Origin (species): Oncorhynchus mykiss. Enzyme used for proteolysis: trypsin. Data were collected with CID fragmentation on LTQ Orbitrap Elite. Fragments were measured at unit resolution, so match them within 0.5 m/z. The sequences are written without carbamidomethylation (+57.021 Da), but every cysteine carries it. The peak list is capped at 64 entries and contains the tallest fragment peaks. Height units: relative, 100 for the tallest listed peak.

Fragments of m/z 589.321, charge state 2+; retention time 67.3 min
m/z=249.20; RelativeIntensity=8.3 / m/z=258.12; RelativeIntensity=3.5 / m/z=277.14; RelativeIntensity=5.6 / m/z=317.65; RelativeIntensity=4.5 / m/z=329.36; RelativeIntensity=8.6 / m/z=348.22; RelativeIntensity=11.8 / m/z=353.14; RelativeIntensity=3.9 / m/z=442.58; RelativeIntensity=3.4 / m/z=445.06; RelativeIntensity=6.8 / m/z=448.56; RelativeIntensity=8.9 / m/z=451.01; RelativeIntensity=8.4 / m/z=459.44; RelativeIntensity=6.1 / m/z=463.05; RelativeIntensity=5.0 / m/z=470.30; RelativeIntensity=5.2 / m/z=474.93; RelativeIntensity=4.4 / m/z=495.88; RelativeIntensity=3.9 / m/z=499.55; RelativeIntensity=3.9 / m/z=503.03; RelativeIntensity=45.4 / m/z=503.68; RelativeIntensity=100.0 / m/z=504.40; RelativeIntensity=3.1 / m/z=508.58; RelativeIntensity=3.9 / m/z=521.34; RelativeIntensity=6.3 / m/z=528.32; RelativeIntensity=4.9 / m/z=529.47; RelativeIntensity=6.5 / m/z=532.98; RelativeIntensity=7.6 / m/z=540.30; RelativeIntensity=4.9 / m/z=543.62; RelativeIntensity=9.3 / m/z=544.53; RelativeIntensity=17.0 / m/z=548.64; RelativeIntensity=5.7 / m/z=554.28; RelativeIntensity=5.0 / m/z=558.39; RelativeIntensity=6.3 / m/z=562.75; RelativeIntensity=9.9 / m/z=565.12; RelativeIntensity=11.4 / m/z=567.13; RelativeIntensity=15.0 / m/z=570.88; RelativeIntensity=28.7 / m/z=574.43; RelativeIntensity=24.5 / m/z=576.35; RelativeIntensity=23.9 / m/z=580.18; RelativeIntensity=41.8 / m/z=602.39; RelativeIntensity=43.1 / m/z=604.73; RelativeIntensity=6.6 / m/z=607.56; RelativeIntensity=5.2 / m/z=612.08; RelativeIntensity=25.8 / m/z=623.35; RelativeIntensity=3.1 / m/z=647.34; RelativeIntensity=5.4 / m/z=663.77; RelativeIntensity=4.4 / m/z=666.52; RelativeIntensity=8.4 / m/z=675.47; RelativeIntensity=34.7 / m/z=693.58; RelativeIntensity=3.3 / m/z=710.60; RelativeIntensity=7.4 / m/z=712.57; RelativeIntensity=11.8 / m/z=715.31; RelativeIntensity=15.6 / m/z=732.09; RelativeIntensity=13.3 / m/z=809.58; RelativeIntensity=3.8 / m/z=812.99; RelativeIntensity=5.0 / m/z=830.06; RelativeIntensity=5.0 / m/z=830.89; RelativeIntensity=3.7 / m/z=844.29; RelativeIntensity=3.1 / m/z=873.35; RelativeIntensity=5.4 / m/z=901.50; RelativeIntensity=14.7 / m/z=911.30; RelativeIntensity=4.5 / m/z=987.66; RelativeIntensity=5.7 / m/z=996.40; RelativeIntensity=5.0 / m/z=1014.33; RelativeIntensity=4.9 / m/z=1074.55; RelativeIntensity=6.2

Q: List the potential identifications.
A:
* YLADLVPMQK: secure

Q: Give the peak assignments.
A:
- 249.20: a2
- 258.12: y2-NH3
- 277.14: b2
- 348.22: b3
- 558.39: b5-H2O
- 576.35: b5
- 580.18: prec-H2O++
- 602.39: y5
- 675.47: b6
- 715.31: y6
- 901.50: y8

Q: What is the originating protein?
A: Vitellogenin (vtg1, Q92093), residues 1309 to 1318 (shared; other genes: 42).